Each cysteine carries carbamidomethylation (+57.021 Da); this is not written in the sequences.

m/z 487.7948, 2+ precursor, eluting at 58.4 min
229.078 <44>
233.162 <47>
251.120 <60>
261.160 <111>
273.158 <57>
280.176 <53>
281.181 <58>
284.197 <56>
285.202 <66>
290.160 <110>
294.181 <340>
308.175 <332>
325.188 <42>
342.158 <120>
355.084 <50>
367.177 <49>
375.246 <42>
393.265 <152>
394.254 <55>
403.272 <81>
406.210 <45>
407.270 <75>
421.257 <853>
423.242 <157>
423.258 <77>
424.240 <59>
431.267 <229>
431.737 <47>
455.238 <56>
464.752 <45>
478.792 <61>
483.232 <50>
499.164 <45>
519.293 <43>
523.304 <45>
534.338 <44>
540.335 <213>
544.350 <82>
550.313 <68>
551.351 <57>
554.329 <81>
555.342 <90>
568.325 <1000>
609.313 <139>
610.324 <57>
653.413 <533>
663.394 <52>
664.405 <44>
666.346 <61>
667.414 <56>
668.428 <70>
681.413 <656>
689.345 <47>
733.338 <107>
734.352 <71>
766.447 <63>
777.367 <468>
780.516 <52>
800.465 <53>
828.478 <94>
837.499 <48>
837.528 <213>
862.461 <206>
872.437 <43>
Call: HGLIFLFK
Estimated probability: 99%
Mods: none
Calculated mass: 973.5749 Da
Bond coverage: 7 of 7
Observed mass: 973.575 Da
Specificity: one end was not made by the enzyme
Order not shown by the fragments: none
Ions assigned:
261.160	int. IF
280.176	a3
284.197	int. GLI
290.160	b3-H2O
294.181	y2
308.175	b3
393.265	a4
407.270	y3
421.257	b4
431.267	int. GLIF
478.792	precursor-H2O 2+
550.313	b5-H2O
554.329	y4
568.325	b5
653.413	a6
663.394	b6-H2O
667.414	y5
681.413	b6
780.516	y6
828.478	b7
837.528	y7

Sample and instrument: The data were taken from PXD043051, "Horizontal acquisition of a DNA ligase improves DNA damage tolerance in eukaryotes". The origin of the sample is Adineta vaga. Conditions of this sample: material: whole animal soluble protein extract. The proteins underwent trypsin digestion. Note that the instrument was timsTOF Pro.